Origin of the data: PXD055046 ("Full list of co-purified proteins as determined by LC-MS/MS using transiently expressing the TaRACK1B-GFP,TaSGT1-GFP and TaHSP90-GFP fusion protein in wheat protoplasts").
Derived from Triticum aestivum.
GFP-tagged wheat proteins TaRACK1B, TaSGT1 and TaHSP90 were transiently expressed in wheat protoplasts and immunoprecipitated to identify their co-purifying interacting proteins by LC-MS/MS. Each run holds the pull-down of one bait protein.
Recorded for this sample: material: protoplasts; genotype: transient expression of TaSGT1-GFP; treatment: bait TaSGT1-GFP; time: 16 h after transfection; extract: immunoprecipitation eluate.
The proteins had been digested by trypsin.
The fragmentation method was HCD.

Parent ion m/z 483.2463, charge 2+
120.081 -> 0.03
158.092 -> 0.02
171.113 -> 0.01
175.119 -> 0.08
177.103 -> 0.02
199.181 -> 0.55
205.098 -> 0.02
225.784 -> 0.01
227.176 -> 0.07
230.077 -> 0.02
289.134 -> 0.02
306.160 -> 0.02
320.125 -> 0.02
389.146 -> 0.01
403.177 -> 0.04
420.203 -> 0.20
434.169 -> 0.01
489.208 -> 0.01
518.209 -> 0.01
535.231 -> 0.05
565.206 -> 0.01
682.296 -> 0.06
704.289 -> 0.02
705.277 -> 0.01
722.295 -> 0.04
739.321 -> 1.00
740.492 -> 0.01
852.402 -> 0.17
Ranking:
1) IIGFDNMR (0.99)
Molecular formula: C42H68N12O12S
Monoisotopic mass: 964.4800 Da
Precursor error: -2.1 ppm
Intensity explained: 96%
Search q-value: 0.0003
Identified fragments: 120.081 [imm(F)], 158.092 [y1-NH3], 171.113 [int(IG)], 175.119 [y1], 177.103 [int(GF-CO)], 199.181 [a2], 205.098 [int(GF)], 227.176 [b2], 230.077 [int(DN)], 289.134 [y2-NH3], 306.160 [y2], 320.125 [int(GFD)], 403.177 [y3-NH3], 420.203 [y3], 434.169 [int(GFDN)], 535.231 [y4], 682.296 [y5], 722.295 [y6-NH3], 739.321 [y6], 852.402 [y7]